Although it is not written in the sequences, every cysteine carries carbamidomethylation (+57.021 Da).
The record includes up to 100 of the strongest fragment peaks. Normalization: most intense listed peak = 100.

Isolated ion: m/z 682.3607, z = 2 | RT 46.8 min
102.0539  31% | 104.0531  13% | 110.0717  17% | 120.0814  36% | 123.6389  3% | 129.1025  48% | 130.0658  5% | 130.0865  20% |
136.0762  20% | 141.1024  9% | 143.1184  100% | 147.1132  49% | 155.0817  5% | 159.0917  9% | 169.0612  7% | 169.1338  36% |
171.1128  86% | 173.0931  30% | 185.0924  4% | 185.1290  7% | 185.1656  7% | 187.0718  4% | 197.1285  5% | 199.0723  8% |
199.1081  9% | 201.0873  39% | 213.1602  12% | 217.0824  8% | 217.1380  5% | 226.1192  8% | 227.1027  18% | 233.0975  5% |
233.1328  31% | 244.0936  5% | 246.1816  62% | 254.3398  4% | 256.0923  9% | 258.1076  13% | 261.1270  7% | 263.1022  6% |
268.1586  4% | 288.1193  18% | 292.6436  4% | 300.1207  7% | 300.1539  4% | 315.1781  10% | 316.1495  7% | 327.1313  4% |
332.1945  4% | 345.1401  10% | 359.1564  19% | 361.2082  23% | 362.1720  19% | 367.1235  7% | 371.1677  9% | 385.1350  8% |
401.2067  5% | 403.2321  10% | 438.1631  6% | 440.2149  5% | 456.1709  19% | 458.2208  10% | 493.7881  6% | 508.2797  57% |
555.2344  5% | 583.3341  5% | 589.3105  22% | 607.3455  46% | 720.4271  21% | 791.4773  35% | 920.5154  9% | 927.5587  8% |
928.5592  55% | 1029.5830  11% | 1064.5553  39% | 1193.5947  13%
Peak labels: 102.0539 imm. E | 120.0814 imm. F | 129.1025 y1-H2O+ | 130.0865 y1-NH3+ | 143.1184 a2+ | 147.1132 y1+ | 169.0612 int EG-H2O | 171.1128 b2+ | 173.0931 int AE-CO | 185.1290 int AL | 185.1656 int LV-CO | 187.0718 int EG | 199.0723 int SE-H2O | 201.0873 int AE | 213.1602 int LV | 217.0824 int SE | 246.1816 y2+ | 258.1076 int AEG | 263.1022 int FD | 288.1193 int SEA | 300.1539 b3+ | 345.1401 int AEGS | 361.2082 y3+ | 362.1720 int VFD | 508.2797 y4+ | 555.2344 b6-H2O+ | 607.3455 y5+ | 720.4271 y6+ | 791.4773 y7+ | 920.5154 y8+ | 1064.5553 y10+ | 1193.5947 y11+
Possible identities: {"VAEGSEALVFDVK": "confident"}
PTMs: none; Molecular formula: C61H98N14O21; Error: +2.7 ppm; Matched intensity: 65%; Bond coverage: 10 of 12; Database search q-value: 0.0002; Neutral mass: 1362.707 Da; Order not fixed by the main ion series: V1-A2, G4-S5

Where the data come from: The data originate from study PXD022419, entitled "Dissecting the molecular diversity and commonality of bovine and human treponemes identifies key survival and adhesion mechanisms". Sample details: organism: Treponema pedis; material: cell pellet. Enzyme used for proteolysis: trypsin. The mass spectrometer was Q Exactive.